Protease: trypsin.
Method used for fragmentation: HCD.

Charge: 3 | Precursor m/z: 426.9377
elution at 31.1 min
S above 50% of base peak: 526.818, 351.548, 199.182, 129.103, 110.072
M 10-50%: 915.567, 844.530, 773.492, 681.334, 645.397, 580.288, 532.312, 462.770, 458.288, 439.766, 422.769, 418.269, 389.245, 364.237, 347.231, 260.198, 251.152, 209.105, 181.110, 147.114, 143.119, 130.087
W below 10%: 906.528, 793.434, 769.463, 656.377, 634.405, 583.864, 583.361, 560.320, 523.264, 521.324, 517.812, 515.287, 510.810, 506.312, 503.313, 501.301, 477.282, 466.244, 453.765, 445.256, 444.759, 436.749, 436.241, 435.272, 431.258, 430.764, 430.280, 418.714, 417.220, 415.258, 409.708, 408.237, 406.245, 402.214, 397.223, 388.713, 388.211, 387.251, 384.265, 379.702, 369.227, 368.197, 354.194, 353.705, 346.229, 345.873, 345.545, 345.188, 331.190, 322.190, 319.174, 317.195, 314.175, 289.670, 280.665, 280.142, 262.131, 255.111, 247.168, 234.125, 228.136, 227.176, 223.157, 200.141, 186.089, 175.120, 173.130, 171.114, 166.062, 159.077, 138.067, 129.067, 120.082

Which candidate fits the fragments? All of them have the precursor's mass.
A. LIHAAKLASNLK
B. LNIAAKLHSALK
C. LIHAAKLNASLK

Answer: C
Matched b and y ions by option: 17 for A, 5 for B and 19 for C.

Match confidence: 99%
Fragment annotation: {"147.114": "y1", "260.198": "y2", "347.231": "y3", "418.269": "y4", "532.312": "y5", "645.397": "y6", "773.492": "y7", "387.251": "y7²⁺", "844.530": "y8", "422.769": "y8²⁺", "915.567": "y9", "458.288": "y9²⁺", "526.818": "y10²⁺", "351.548": "y10³⁺", "583.361": "y11²⁺", "389.245": "y11³⁺", "227.176": "b2", "364.237": "b3", "435.272": "b4", "506.312": "b5", "634.405": "b6", "129.103": "y1-H2O", "130.087": "y1-NH3", "515.287": "y5-NH3", "517.812": "y10-H2O²⁺", "346.229": "b3-H2O", "501.301": "b10-H2O²⁺", "199.182": "a2", "159.077": "int. AS", "181.110": "int. HA-CO", "186.089": "int. NA", "200.141": "int. AK", "209.105": "int. HA", "223.157": "int. IH-CO", "228.136": "int. LN", "251.152": "int. IH", "280.142": "int. HAA", "322.190": "int. IHA", "384.265": "int. AAKL", "408.237": "int. HAAK", "110.072": "imm H", "583.864": "y11²⁺+i"}